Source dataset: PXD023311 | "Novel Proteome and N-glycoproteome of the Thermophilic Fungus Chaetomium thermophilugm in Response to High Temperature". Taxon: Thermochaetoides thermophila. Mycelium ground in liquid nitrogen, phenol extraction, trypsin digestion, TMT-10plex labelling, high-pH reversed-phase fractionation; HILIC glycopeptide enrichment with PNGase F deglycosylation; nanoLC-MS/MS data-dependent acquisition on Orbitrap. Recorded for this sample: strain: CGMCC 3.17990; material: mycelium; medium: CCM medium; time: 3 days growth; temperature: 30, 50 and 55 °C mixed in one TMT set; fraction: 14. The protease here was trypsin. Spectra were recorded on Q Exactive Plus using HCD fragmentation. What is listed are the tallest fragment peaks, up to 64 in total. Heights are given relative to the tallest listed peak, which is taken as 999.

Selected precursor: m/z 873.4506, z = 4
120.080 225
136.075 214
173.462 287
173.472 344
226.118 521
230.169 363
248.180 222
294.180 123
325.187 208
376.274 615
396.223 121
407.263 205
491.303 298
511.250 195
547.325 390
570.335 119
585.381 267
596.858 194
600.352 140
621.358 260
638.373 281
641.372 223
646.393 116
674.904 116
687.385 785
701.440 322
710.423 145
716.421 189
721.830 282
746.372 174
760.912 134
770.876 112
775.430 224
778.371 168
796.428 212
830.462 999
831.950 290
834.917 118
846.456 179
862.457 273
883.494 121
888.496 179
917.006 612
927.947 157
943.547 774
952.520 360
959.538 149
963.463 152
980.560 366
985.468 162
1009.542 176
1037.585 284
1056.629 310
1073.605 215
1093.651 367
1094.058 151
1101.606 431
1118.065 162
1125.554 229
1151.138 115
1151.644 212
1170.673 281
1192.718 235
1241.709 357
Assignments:
y1	376.274
y2	491.303
y3	638.373
y4	775.430
y5	862.457
y10++	721.830
y11++	778.371
y12++	834.917
y14++	927.947
y15++	963.463
y18++	1125.554
b3	585.381
b4	716.421
b5	830.462
b6	943.547
b7	1056.629
b8	1170.673
b9	1241.709
y11-CH4SO++	746.372
internal PQV	325.187
internal INAP	396.223
internal PQVAD	511.250
imm(F)	120.080
whole tag	230.169
ID: (tmt)-LLEMNLINAPQVADAILGNDM(ox)FSHFDK(tmt), 0.90
Theoretical neutral mass: 3489.8042 Da | Precursor error: -8.8 ppm | Share of listed intensity explained: 42% | Cleavages seen: 17 of 26 | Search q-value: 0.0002 | Protein match: Clathrin heavy chain (CTHT_0072960, G0SHQ1) | Taxon: Chaetomium thermophilum